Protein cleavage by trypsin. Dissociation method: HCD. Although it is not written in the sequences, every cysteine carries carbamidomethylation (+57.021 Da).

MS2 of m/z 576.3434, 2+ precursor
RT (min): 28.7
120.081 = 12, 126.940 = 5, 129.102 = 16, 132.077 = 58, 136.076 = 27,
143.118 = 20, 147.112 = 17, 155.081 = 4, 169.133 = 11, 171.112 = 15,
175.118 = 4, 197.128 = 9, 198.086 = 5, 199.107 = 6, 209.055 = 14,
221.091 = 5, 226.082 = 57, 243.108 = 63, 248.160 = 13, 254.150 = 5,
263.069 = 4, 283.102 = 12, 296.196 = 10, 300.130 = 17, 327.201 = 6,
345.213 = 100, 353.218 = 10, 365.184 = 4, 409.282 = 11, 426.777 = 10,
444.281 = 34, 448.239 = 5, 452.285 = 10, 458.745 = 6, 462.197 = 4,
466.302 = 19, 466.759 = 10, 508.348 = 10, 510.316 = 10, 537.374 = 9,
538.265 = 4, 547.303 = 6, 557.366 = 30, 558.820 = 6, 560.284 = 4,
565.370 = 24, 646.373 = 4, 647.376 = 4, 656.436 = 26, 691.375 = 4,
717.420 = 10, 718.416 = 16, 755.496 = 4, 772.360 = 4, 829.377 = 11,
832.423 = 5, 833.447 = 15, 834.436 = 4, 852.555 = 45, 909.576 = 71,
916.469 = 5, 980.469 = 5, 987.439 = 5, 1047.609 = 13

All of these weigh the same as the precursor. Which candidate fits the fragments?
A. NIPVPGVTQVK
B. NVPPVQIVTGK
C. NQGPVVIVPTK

Candidate C. Series b and y, matched ions: 1 for A, 1 for B and 12 for C.

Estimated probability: 99%
Peak assignments: y1-H2O = 129.10, y1 = 147.11, int. GP = 155.08, int. PV-CO = 169.13, int. PT-CO = 171.11, int. PV = 197.13, int. PT = 199.11, b2-NH3 = 226.08, b2 = 243.11, y2 = 248.16, int. GPV = 254.15, b3-NH3 = 283.10, int. PVV = 296.20, b3 = 300.13, y3-H2O = 327.20, y3 = 345.21, int. GPVV = 353.22, int. PVVI = 409.28, y8++ = 426.78, y4 = 444.28, int. PVVIV = 508.35, y10-H2O++ = 510.32, y5 = 557.37, y6 = 656.44, b7-NH3 = 691.38, y7 = 755.50, y8 = 852.56, y9 = 909.58